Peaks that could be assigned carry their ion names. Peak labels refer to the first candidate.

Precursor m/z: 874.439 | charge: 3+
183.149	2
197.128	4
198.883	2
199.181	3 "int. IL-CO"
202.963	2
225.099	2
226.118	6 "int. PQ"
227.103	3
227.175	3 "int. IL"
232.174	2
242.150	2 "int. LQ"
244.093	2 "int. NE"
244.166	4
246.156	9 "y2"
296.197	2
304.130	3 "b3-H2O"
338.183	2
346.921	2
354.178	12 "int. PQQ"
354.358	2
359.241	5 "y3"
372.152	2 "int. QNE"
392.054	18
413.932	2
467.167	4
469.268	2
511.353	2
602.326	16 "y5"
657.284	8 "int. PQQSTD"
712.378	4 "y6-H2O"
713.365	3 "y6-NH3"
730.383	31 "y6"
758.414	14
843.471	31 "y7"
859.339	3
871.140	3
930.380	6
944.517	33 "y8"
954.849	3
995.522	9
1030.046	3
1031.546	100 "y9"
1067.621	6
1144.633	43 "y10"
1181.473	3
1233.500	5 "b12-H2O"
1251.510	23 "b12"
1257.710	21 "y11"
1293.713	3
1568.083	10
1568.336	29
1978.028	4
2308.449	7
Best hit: SSFPQQSTDSDAILLSTLQNEIAR (0.90)
Mods: none
Formula: C111H181N31O42
Calculated monoisotopic mass: 2620.2980 Da
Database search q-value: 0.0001
Protein: TMF_TATA_bd domain-containing protein (A0A3Q0KU06)
Protein positions: 417-440

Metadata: Origin (species): Schistosoma mansoni. Experimental condition: material: esophageal fragment; time: adult, 45 days after mouse infection. Enzymatic digestion was performed using trypsin.